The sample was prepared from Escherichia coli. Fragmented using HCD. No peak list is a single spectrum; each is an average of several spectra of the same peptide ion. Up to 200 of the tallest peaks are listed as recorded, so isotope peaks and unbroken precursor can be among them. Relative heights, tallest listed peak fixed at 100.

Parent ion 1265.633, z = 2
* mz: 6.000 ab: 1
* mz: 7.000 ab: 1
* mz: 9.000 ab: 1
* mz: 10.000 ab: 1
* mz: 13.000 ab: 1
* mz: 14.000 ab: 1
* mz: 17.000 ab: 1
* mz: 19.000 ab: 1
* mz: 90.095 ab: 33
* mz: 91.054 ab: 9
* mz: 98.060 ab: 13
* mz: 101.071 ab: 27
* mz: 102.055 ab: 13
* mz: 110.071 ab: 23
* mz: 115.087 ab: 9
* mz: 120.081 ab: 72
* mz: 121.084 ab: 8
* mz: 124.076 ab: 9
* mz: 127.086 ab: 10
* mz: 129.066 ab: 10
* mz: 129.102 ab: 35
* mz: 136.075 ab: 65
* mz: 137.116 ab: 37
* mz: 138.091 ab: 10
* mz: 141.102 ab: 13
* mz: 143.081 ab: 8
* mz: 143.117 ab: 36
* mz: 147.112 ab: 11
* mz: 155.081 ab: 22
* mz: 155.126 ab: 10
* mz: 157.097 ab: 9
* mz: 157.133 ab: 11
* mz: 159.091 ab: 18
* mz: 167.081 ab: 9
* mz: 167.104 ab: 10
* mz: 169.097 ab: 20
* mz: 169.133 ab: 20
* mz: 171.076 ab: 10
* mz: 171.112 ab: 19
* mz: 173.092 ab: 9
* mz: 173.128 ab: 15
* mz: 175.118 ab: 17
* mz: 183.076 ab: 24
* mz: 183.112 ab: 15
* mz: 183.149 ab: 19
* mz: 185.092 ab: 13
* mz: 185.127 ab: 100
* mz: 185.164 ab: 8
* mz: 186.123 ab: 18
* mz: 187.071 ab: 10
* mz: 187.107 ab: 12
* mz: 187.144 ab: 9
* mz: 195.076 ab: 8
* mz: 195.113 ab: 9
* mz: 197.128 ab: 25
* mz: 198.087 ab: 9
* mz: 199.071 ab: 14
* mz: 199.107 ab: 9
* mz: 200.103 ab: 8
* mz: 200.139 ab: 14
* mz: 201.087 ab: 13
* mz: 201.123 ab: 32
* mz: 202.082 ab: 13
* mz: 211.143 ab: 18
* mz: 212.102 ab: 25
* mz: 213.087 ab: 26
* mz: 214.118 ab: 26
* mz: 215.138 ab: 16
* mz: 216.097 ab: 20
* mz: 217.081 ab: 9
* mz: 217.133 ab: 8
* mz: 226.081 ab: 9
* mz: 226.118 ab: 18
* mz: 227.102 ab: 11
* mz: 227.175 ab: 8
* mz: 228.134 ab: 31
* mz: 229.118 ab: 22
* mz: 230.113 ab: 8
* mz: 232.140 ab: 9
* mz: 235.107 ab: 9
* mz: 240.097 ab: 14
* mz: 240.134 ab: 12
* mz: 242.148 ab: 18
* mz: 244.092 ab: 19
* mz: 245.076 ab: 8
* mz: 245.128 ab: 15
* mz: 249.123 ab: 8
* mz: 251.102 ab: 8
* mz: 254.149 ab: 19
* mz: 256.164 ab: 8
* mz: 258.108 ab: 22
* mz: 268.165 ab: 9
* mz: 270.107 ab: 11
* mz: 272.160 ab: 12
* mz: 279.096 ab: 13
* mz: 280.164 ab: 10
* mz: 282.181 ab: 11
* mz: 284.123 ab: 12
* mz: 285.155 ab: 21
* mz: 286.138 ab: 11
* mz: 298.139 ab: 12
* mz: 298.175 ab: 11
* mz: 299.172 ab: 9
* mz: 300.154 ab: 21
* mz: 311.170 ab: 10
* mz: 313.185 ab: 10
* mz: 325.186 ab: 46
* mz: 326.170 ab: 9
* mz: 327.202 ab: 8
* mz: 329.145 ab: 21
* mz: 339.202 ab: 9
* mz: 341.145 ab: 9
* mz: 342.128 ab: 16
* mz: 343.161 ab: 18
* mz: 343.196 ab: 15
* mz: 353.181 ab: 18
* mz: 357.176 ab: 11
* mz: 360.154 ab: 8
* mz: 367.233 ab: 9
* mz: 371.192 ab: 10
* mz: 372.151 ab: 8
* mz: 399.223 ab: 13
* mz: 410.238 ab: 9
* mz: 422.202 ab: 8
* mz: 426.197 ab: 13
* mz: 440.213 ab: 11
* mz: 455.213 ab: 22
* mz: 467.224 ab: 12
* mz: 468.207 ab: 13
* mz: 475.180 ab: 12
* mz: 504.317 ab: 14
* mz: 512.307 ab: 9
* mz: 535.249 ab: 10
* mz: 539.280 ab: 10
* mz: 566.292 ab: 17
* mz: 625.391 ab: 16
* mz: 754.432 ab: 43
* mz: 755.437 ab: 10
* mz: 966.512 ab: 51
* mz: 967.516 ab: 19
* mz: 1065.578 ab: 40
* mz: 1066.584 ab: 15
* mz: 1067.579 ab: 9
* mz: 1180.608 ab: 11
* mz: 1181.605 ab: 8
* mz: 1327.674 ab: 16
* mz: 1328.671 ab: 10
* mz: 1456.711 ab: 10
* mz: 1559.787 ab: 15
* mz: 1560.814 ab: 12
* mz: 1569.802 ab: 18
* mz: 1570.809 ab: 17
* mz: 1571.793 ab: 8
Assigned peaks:
y1 185.13
y2 300.15
y3 399.22
y4 512.31
y5 625.39
y6 754.43
y8 966.51
y9 1065.58
y10 1180.61
y11 1327.67
y12 1456.71
y13 1569.80
b2 201.09
b3 258.11
b4 371.19
b2-H2O 183.08
b3-H2O 240.10
b4-H2O 353.18
b5-H2O 467.22
b5-NH3 468.21
b6-H2O 566.29
a1 102.06
a2 173.09
a3 230.11
a4 343.20
internal AGI 242.15
internal GIN 285.16
internal INV 327.20
internal NVD 329.15
internal PDE 342.13
internal PDEL 455.21
imm F 120.08
imm Y 136.08
imm F+i 121.08
y6+i 755.44
y8+i 967.52
y9+i 1066.58
y9+2i 1067.58
y10+i 1181.61
y11+i 1328.67
y13+i 1570.81
y13+2i 1571.79
Matches:
* EAGINVDYVLEFDVPDELIVDR[Label:13C(6)15N(4)] (confidence 0.99)
Mods: a heavy SILAC label on R22 | Matched intensity: 37% | Bond coverage: 15 of 21 | Protein: Adenylate kinase (adk, P69441) | Location: 98-119 | Species: Escherichia coli | Stretches of unproven order: E1-A2, N5-V9, P15-D16